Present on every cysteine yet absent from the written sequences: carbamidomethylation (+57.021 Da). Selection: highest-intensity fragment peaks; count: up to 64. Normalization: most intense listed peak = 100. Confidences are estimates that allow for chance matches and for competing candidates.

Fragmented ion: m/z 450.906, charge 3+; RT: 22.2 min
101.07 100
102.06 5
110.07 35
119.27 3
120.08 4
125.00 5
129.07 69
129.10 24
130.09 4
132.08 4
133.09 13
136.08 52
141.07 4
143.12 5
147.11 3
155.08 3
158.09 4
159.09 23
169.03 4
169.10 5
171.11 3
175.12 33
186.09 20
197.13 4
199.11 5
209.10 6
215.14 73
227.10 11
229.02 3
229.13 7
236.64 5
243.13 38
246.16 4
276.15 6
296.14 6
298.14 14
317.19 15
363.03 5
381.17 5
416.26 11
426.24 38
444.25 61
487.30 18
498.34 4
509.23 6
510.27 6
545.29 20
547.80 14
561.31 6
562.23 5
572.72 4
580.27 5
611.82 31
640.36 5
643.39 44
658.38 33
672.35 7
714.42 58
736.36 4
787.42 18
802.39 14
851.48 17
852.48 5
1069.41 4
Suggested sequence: GAGAGWHAGVAVAAR, 0.99
Elemental formula: C59H91N21O16; Calculated monoisotopic mass: 1349.6953 Da; Cleavages seen: 11 of 14; Protein match: Killing protein CdzC (cdzC, A0A0H3IXM9); Residues: 36-50; Taxon: Caulobacter vibrioides; Measured neutral mass: 1349.696 Da; Specificity: one end was not made by the enzyme; Order not shown by the fragments: G1-A2, G5-W6, G9-V10
Labelled peaks: y(1) +R at 175.12, y(2) +A at 246.16, y(3) +A at 317.19, y(4) +V at 416.26, y(5) +A at 487.30, y(7) +GV at 643.39, y(8) +A at 714.42, y(9) +H at 851.48, y(9) 2+ at 426.24, y(11) 2+ +GW at 547.80, y(13) 2+ +GA at 611.82, b(2) +GA at 129.07, b(3) +G at 186.09, y(2)-NH3 at 229.13, a(2) at 101.07, a(3) at 158.09, internal VA-CO at 143.12, internal VA at 171.11, internal HA at 209.10, internal GWH at 381.17, imm(H) at 110.07, imm(W) at 159.09

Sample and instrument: The sample was taken from Caulobacter vibrioides. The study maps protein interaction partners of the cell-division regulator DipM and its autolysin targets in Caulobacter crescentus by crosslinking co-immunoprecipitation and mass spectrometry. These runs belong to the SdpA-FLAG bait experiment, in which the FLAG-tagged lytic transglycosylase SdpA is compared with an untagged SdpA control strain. Sample details: strain: NA1000 derivative; material: cells; extract: anti-FLAG co-immunoprecipitation after formaldehyde crosslinking. Protease used: trypsin. Instrument and fragmentation method: Q Exactive Plus, HCD.